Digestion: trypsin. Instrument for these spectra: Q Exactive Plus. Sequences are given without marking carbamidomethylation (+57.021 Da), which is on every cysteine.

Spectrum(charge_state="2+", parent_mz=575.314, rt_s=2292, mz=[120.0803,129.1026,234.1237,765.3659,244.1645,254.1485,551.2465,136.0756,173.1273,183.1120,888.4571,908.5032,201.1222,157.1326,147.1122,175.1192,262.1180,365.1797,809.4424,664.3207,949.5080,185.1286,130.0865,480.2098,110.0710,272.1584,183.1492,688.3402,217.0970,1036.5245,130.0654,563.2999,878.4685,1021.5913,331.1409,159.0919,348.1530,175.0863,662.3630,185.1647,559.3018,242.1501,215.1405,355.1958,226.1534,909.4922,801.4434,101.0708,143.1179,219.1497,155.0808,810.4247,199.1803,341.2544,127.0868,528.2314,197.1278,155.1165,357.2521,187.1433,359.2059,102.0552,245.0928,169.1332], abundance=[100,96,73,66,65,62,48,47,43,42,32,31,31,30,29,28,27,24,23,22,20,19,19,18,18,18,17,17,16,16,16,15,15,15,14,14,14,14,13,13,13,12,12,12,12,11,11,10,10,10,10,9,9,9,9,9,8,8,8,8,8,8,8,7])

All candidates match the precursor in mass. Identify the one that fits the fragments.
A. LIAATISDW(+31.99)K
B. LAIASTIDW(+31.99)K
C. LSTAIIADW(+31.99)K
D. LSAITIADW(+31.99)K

D fits best. For the b and y ions, the match counts are 4 for A, 5 for B, 8 for C and 11 for D.

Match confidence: fairly confident
What each peak is:
mz,ion
129.1026,y1-18
130.0865,y1-17
147.1122,y1
159.0919,imm. W
173.1273,a2
183.1120,b2-18
201.1222,b2
244.1645,a3
254.1485,b3-18
272.1584,b3
348.1530,y2-17
365.1797,y2
480.2098,y3
551.2465,y4
664.3207,y5
765.3659,y6
878.4685,y7
949.5080,y8
1036.5245,y9